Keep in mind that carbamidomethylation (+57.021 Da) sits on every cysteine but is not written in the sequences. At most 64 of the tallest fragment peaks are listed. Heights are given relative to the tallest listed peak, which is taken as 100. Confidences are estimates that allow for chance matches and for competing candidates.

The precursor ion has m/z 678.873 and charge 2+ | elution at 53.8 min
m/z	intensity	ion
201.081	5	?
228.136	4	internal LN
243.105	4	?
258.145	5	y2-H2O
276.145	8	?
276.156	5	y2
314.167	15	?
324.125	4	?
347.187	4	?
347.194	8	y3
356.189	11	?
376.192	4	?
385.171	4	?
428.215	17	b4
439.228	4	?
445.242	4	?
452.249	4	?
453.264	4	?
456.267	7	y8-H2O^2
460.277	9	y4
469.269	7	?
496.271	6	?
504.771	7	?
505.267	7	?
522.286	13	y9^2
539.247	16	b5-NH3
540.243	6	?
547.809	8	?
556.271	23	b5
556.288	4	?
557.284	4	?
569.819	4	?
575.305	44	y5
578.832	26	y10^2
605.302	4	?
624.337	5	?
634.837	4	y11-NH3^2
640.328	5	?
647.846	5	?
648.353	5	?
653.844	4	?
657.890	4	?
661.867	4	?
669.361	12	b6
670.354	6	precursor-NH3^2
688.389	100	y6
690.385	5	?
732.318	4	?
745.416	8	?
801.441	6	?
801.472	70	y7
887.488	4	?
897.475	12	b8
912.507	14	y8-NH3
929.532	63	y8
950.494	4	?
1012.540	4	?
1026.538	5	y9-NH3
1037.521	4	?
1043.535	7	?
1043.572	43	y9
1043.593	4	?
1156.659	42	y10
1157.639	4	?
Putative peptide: AELNQLLDLAEK 0.99
Calculated mass: 1355.7296 Da | Share of listed intensity explained: 71% | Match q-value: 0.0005 | Source protein: Exosome complex component Rrp41 (NEF87_001456, A0ABY6HP20) | Position in protein: 220-231 | Organism: Candidatus Lokiarchaeum | Measured neutral mass: 1355.731 Da | Order not fixed by the main ion series: A1-E2, E11-K12

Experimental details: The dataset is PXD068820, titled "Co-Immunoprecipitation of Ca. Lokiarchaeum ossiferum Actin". Sample from Candidatus Lokiarchaeum ossiferum. Sample details: material: formaldehyde-crosslinked cell lysate; treatment: IgG beads (control); extract: immunoprecipitation, on-bead digest. The digesting enzyme was trypsin. Mass spectrometer: timsTOF HT.